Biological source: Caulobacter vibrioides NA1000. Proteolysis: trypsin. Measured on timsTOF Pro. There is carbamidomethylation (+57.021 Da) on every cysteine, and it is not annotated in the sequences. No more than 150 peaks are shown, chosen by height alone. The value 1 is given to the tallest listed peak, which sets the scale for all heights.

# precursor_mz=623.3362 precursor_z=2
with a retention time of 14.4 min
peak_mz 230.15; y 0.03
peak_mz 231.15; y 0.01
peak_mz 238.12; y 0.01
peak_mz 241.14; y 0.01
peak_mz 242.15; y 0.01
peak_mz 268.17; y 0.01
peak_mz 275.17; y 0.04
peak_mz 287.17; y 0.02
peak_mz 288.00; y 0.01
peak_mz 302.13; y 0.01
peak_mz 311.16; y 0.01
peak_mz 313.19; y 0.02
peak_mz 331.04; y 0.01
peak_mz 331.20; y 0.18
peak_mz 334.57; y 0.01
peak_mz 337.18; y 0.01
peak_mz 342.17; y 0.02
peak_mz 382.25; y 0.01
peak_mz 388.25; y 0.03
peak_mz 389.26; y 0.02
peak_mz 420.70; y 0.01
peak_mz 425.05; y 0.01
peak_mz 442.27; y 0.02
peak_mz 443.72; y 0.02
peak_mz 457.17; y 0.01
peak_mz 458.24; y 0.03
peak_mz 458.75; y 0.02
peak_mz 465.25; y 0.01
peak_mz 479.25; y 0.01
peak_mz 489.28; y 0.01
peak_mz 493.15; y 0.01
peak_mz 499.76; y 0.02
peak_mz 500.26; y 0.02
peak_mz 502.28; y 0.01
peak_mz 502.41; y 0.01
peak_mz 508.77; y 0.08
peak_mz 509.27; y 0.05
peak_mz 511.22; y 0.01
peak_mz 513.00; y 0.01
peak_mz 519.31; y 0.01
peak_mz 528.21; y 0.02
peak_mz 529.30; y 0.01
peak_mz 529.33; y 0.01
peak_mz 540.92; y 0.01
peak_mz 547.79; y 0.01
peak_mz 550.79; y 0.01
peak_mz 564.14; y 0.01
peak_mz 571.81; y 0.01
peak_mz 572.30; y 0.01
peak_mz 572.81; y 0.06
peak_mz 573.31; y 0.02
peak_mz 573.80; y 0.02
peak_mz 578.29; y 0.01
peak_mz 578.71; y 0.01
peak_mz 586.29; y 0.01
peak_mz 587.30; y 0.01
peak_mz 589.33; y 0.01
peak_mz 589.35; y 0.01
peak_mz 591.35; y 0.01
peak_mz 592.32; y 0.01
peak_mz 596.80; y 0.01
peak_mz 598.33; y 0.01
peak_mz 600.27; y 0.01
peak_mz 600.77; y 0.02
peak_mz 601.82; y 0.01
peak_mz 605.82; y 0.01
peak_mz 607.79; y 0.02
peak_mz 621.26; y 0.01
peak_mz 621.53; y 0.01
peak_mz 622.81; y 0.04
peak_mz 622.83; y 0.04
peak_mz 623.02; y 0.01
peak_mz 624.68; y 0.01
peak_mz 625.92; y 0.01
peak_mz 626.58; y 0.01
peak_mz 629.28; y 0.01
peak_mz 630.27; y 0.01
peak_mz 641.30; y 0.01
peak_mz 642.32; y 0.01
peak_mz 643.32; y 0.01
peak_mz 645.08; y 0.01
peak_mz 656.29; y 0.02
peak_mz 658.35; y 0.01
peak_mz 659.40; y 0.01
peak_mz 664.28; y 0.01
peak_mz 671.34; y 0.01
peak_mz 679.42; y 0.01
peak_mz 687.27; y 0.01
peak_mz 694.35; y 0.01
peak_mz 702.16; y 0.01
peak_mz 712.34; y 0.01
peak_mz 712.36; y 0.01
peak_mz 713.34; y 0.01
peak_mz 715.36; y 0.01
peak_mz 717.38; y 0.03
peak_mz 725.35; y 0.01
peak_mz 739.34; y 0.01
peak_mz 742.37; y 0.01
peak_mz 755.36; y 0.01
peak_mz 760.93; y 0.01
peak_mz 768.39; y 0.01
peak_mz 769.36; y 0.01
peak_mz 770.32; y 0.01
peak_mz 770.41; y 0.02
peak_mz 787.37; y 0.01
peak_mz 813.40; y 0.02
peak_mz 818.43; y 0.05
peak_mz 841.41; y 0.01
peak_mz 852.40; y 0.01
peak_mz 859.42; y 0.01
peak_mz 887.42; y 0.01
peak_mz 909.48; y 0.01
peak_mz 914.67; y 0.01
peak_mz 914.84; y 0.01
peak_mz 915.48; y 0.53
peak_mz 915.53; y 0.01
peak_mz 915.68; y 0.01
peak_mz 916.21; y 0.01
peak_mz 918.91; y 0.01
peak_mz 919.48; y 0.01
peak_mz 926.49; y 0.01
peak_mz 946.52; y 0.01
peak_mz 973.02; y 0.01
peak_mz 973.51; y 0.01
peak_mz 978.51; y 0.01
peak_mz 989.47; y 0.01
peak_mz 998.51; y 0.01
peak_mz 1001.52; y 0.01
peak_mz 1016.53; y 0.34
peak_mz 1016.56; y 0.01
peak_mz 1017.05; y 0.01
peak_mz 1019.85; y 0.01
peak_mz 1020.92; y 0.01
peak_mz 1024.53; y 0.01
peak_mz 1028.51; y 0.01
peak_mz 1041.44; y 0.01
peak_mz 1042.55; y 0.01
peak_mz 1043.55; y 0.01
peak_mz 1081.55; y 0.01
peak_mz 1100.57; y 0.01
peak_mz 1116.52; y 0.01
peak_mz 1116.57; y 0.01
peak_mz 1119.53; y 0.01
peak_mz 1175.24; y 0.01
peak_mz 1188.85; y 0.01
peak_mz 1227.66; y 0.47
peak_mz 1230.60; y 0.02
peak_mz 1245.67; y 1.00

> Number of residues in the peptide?
12 residues.

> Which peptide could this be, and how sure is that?
TKTPTEAEIAGK
Confidence: 0.99

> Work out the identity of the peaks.
b2 at 230.15; IAG internal at 242.15; TEA internal at 302.13; b3-H2O at 313.19; b3 at 331.20; y9^2 at 458.24; y9^2 iso1 at 458.75; y10-H2O^2 at 499.76; y10-H2O^2 iso1 at 500.26; y10^2 at 508.77; y10^2 iso1 at 509.27; b5 at 529.30; y11^2 at 572.81; y11^2 iso1 at 573.31; y7 at 717.38; y8 at 818.43; y9 at 915.48; y10-H2O at 998.51; y10 at 1016.53; b10-H2O at 1024.53; b10 at 1042.55; b11-H2O at 1081.55; parent at 1245.67

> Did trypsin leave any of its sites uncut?
Yes: after K2 (1 in all).